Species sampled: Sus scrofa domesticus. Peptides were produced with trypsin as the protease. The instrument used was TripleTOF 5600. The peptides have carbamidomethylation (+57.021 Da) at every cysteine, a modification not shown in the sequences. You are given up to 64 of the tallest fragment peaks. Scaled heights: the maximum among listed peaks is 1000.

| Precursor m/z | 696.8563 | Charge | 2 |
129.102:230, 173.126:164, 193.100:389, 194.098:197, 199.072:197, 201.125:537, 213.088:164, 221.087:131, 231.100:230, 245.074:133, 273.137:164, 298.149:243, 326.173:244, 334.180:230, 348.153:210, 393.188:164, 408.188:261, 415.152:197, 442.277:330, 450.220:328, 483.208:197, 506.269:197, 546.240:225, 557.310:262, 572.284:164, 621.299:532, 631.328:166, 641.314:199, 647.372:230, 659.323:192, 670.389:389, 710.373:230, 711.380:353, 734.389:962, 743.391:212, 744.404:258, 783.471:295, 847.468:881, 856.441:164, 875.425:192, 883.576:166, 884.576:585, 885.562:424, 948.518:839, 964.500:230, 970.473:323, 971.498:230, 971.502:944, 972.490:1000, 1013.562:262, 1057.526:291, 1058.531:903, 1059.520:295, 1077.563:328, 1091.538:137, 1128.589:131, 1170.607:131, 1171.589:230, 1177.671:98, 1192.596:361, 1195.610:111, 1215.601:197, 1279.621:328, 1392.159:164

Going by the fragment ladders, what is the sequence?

The precursor's neutral mass is 1391.698 Da, given m/z 696.8563 and charge 2+.

The y ladder begins at 19.018 (water plus a proton) and is read from the C-terminus:
y? 393.188: +374.170 = a stretch that the mass alone does not identify
y? 506.269: +113.081 = L/I
y? 621.299: +115.030 = D
y? 734.389: +113.090 = L/I
y? 847.468: +113.079 = L/I
y? 948.518: +101.050 = T
y? 1077.563: +129.045 = E
y? 1192.596: +115.033 = D
y? 1279.621: +87.025 = S
Mass difference, last y ion to MH+: 113.08 = L/I

b fragments, read from the N-terminus, starting with one proton (1.007):
b2 201.125: +200.118 = perhaps L/I + S, or T + V (order unknown)
b? 546.240: +345.115 = a stretch that the mass alone does not identify
b? 659.323: +113.083 = L/I

Sequence with mass gaps: LSDETLLDL{374.170}. L stands for leucine or isoleucine, which have the same mass.

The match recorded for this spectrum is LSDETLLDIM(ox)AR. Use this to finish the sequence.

374.170 = M(ox)AR (calculated 374.174)
The peptide's calculated mass is 1391.697 Da.

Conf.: 99%
What each peak is: 173.126 [a_2] | 201.125 [b_2] | 393.188 [y_3] | 442.277 [y_4-CH4SO] | 506.269 [y_4] | 546.240 [b_5] | 621.299 [y_5] | 631.328 [a_6] | 641.314 [b_6-H2O] | 659.323 [b_6] | 670.389 [y_6-CH4SO] | 734.389 [y_6] | 783.471 [y_7-CH4SO] | 847.468 [y_7] | 948.518 [y_8] | 1013.562 [y_9-CH4SO] | 1077.563 [y_9] | 1128.589 [y_10-CH4SO] | 1192.596 [y_10] | 1279.621 [y_11]